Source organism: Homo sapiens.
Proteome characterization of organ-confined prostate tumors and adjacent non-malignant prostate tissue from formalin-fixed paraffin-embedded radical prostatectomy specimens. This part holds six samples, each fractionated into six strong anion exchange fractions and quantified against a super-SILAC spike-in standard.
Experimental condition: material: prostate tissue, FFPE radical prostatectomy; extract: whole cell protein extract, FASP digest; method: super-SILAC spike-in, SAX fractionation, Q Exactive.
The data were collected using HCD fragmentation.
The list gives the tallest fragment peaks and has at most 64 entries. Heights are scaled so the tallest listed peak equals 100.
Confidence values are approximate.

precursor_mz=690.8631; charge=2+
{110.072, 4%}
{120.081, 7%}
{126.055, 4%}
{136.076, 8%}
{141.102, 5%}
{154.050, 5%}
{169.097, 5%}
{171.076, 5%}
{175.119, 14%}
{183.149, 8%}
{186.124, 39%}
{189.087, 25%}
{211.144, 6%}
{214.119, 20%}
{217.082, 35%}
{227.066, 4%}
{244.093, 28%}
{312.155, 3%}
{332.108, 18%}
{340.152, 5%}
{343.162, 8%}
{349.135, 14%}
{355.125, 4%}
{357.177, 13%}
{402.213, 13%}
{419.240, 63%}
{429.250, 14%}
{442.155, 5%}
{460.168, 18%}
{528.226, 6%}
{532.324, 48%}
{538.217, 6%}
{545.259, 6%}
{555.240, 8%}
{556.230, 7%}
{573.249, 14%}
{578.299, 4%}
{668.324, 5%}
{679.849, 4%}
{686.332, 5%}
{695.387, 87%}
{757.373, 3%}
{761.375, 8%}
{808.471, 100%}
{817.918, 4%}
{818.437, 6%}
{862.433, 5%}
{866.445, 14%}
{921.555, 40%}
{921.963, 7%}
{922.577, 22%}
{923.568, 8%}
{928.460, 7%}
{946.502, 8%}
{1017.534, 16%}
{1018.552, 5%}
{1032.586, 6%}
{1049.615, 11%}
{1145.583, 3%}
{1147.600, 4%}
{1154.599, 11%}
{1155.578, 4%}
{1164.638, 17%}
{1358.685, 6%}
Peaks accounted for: 175.119 (y(1) +R); 419.240 (y(3) +PF); 532.324 (y(4) +L); 695.387 (y(5) +Y); 808.471 (y(6) +L); 921.555 (y(7) +L); 1049.615 (y(8) +Q); 1164.638 (y(9) +D); 217.082 (b(2) +SE); 332.108 (b(3) +D); 460.168 (b(4) +Q); 573.249 (b(5) +L); 686.332 (b(6) +L); 402.213 (y(3)-NH3); 1032.586 (y(8)-NH3); 442.155 (b(4)-H2O); 555.240 (b(5)-H2O); 556.230 (b(5)-NH3); 668.324 (b(6)-H2O); 189.087 (a(2)); 545.259 (a(5)); 183.149 (int LP-CO); 211.144 (int LP); 244.093 (int DQ); 357.177 (int DQL); 120.081 (immonium F); 136.076 (immonium Y)
Interpretation: SEDQLLYLPFR
Reliability: confident, 99%
Alternatives: -
Formula: C64H97N15O19; Calculated monoisotopic mass: 1379.7085 Da; Species: Homo sapiens; Order taken from the database: S1-E2, P9-F10